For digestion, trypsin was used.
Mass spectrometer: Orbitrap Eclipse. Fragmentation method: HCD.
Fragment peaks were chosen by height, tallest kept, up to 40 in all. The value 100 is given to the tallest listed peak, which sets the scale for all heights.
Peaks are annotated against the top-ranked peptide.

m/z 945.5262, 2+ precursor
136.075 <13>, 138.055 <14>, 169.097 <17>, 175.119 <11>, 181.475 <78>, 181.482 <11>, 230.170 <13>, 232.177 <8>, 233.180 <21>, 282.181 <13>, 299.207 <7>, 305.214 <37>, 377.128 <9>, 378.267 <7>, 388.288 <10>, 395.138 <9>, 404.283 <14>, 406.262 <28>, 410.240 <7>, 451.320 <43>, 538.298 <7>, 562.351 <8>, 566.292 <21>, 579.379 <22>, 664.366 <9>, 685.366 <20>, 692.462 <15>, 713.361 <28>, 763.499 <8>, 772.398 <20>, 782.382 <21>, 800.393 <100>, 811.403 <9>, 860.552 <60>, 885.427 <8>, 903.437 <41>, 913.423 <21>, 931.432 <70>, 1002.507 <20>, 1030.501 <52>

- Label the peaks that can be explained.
  y1 +K[TMTpro] 451.320 | y2 +Q 579.379 | y3 +L 692.462 | y4 +A 763.499 | y5 +P 860.552 | b1 +[TMTpro]-T 406.262 | b2 +C[Carbamidomethyl] 566.292 | b3 +F 713.361 | b4 +S 800.393 | b5 +M 931.432 | b6 +V 1030.501 | y2-NH3 562.351 | b4-H2O 782.382 | b5-H2O 913.423 | a1 378.267 | a2 538.298 | a3 685.366 | a4 772.398 | a5 903.437 | a6 1002.507 | internal PA 169.097 | internal PAL 282.181 | internal C[Carbamidomethyl]FS-H2O 377.128 | internal C[Carbamidomethyl]FS 395.138 | internal PALQ 410.240 | cleaved tag 305.214

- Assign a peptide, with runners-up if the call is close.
  [TMTpro]-TC[Carbamidomethyl]FSMVPALQK[TMTpro] 99%